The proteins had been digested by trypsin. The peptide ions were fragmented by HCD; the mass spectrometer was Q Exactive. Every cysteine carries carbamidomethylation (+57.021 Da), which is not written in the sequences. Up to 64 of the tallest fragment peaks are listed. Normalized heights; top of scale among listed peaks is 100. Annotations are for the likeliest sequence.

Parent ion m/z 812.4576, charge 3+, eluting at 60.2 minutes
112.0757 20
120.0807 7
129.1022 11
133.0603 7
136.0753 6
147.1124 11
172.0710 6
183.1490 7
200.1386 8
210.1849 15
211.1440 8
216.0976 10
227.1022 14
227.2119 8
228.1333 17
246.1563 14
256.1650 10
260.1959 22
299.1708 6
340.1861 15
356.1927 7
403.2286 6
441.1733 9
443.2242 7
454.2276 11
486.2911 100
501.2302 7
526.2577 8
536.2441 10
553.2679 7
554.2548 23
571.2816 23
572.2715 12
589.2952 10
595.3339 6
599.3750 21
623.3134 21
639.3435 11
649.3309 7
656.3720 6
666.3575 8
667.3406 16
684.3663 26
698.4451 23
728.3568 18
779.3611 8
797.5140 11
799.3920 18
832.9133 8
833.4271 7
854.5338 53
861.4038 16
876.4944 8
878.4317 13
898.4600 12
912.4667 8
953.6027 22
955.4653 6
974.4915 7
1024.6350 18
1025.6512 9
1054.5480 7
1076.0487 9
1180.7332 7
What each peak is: 147.1124 -> y(1) +K, 260.1959 -> y(2) +L, 486.2911 -> y(4) +PE, 599.3750 -> y(5) +L, 698.4451 -> y(6) +V, 797.5140 -> y(7) +V, 854.5338 -> y(8) +G, 953.6027 -> y(9) +V, 1024.6350 -> y(10) +A, 1180.7332 -> y(11) +K(fo), 876.4944 -> y(18)++, 216.0976 -> b(3) +GAS, 571.2816 -> b(6) +QNI, 684.3663 -> b(7) +I, 129.1022 -> y(1)-H2O, 441.1733 -> b(5)-NH3, 553.2679 -> b(6)-H2O, 554.2548 -> b(6)-NH3, 666.3575 -> b(7)-H2O, 667.3406 -> b(7)-NH3, 656.3720 -> a(7), 183.1490 -> IP-CO internal, 200.1386 -> NI-CO internal, 211.1440 -> IP internal, 227.1022 -> PE internal, 228.1333 -> NI internal, 256.1650 -> VGV internal, 299.1708 -> AAK(fo) internal, 340.1861 -> LPE internal, 356.1927 -> QNI internal, 443.2242 -> SQNI internal, 501.2302 -> PSSTGA internal
Candidates, best first:
1) GASQNIIPSSTGAAK(fo)AVGVVLPELK | fairly confident, 90%
Mods: formylation on K15; Formula: C107H183N29O35; Calculated monoisotopic mass: 2434.3431 Da; Precursor error: +3.2 ppm; Intensity explained: 62%; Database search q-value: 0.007; Residues whose order the peaks leave open: G1-S3, Q4-I6, P8-A14, P22-E23